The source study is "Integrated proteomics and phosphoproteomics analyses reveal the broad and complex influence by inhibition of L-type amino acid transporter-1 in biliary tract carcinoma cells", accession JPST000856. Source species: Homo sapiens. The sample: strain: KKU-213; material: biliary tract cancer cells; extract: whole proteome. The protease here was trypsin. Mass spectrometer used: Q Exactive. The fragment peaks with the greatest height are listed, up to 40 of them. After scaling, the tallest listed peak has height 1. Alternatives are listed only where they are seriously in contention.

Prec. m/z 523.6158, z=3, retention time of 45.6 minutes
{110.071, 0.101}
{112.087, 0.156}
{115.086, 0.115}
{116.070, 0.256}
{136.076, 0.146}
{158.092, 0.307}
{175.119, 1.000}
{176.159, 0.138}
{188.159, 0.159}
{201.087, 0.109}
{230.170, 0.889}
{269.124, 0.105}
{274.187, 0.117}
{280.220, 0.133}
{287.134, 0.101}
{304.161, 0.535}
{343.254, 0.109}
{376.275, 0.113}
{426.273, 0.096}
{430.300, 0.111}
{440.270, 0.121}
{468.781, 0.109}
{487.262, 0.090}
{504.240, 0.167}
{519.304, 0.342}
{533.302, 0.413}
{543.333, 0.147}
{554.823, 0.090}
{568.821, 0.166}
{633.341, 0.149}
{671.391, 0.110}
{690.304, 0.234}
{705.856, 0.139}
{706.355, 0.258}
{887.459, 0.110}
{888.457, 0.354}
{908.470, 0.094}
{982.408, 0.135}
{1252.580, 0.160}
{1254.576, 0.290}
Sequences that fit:
  (+229.16)-K(+229.16)YEGEAEER: 99%
Formula: C62[13C]8H111N15[15N]2O23
Cleavages seen: 7 of 8
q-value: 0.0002
From protein: Amphiregulin (AREG, P15514)
Neutral mass: 1567.826 Da
Identified fragments: 175.119 is y1, 304.161 is y2, 504.240 is y4, 690.304 is y6, 982.408 is y8, 440.270 is b3^2, 468.781 is b4^2, 533.302 is b5^2, 568.821 is b6^2, 633.341 is b7^2, 158.092 is y1-NH3, 287.134 is y2-NH3, 201.087 is EA internal, 112.087 is imm. R-NH3, 136.076 is imm. Y, 230.170 is cleaved tag